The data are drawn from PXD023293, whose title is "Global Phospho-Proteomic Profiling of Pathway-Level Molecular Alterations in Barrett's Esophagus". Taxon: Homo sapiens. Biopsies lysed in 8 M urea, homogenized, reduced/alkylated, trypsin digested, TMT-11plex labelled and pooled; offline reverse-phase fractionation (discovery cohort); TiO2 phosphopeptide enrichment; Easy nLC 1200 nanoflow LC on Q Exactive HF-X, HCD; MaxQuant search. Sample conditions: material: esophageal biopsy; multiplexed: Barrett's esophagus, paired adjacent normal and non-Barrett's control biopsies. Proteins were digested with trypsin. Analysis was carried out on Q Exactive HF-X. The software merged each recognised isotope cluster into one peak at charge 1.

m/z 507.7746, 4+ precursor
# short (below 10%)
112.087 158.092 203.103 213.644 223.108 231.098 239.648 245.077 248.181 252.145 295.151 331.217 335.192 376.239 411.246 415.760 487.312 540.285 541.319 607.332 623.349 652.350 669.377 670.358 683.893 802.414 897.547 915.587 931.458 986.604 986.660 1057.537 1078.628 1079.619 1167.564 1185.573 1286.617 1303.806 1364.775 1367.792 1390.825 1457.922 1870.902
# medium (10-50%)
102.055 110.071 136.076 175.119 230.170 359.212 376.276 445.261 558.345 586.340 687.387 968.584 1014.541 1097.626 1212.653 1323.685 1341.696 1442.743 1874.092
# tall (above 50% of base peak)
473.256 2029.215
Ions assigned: 175.119 -> y1, 411.246 -> y3, 540.285 -> y4, 897.547 -> y5, 968.584 -> y6, 1097.626 -> y7, 1212.653 -> y8, 1341.696 -> y9, 1442.743 -> y10, 359.212 -> b1, 473.256 -> b2, 586.340 -> b3, 687.387 -> b4, 931.458 -> b6, 158.092 -> y1-NH3, 295.151 -> y2-NH3, 1079.619 -> y7-H2O, 1323.685 -> y9-H2O, 669.377 -> b4-H2O, 670.358 -> b4-NH3, 331.217 -> a1, 445.261 -> a2, 558.345 -> a3, 1014.541 -> precursor²⁺, 203.103 -> internal-TE-CO, 231.098 -> internal-TE, 245.077 -> internal-ED, 102.055 -> immonium E, 110.071 -> immonium H, 112.087 -> immonium R-NH3, 230.170 -> intact tag
Best hit: (tmt)-ENITEDEAK(tmt)EVHR (very high, 99%)
Formula: C80[13C]8H144N22[15N]2O30
Intensity explained: 72%
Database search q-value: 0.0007
From protein: BRO1 domain-containing protein BROX (BROX, Q5VW32)
Protein positions: 133-145
Observed mass: 2027.069 Da
Order not fixed by the main ion series: V11-H12